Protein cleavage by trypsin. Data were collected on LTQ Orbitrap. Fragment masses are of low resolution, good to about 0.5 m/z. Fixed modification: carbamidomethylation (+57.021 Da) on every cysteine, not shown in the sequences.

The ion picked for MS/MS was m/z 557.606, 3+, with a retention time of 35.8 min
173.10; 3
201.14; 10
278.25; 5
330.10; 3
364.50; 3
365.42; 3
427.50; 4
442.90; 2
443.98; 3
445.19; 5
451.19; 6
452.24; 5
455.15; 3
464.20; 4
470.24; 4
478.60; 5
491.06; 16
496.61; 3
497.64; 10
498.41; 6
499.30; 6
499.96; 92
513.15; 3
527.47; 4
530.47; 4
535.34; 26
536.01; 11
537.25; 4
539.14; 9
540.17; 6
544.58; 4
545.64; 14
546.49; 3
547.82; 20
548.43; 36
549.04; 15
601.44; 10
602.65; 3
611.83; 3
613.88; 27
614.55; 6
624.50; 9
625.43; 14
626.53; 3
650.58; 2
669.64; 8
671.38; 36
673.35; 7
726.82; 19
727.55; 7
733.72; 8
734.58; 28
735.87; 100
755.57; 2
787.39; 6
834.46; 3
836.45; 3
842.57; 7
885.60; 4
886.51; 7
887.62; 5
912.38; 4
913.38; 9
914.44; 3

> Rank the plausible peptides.
  AEEDIDPNSVHSVPR[+6.0201], probability 0.99

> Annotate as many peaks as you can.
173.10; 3 a2+
201.14; 10 b2+
278.25; 5 y2+
330.10; 3 b3+
364.50; 3 ?
365.42; 3 ?
427.50; 4 ?
442.90; 2 ?
443.98; 3 ?
445.19; 5 b4+
451.19; 6 ?
452.24; 5 ?
455.15; 3 ?
464.20; 4 y4+
470.24; 4 ?
478.60; 5 ?
491.06; 16 y9-H2O++ or y13+++
496.61; 3 ?
497.64; 10 ?
498.41; 6 ?
499.30; 6 ?
499.96; 92 y9++
513.15; 3 ?
527.47; 4 ?
530.47; 4 ?
535.34; 26 ?
536.01; 11 b10++
537.25; 4 ?
539.14; 9 ?
540.17; 6 ?
544.58; 4 ?
545.64; 14 ?
546.49; 3 ?
547.82; 20 ?
548.43; 36 y10-H2O++
549.04; 15 ?
601.44; 10 y5+
602.65; 3 ?
611.83; 3 ?
613.88; 27 y11++
614.55; 6 ?
624.50; 9 ?
625.43; 14 ?
626.53; 3 ?
650.58; 2 ?
669.64; 8 ?
671.38; 36 y12++
673.35; 7 b6+
726.82; 19 y13-H2O++
727.55; 7 ?
733.72; 8 ?
734.58; 28 ?
735.87; 100 y13++
755.57; 2 ?
787.39; 6 y7+
834.46; 3 ?
836.45; 3 ?
842.57; 7 ?
885.60; 4 ?
886.51; 7 ?
887.62; 5 ?
912.38; 4 ?
913.38; 9 ?
914.44; 3 ?